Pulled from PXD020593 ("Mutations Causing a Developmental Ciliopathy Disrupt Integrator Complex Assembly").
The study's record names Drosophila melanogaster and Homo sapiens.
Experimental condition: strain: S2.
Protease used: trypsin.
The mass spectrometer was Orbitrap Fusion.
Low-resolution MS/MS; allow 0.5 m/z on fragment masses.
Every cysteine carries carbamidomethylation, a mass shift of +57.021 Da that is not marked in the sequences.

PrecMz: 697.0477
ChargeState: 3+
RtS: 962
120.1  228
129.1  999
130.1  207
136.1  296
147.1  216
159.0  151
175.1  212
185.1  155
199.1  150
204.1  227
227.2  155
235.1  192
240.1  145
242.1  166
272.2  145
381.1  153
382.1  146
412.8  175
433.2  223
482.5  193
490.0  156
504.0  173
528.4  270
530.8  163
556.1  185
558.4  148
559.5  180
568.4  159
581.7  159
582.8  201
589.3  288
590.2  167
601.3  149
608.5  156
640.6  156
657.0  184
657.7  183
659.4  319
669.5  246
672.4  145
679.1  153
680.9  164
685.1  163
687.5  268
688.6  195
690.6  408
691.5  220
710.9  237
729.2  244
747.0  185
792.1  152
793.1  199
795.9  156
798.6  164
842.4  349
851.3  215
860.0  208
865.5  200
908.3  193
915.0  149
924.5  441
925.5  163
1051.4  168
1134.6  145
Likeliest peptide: IKEQGILQQGELYKQEGK (confident)
Modifications: none
Molecular formula: C92H153N25O30
Precursor mass error: -0.1 ppm
Intensity explained: 35%
Bonds covered: 10 of 17
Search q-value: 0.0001
Protein: 26S proteasome non-ATPase regulatory subunit 11 (Rpn6, Q7KLV9)
Protein positions: 45-62
Annotation: y1-H2O (129.1), imm Y (136.1), y1 (147.1), y2 (204.1), b2 (242.1), y7²⁺ (433.2), a5 (528.4), y5 (589.3), y17³⁺ (659.4), b6 or b12²⁺ (669.5), y12²⁺ (710.9), y14²⁺ (795.9), y15²⁺ (860.0), y7 (865.5), y16²⁺ (924.5), y9 (1051.4)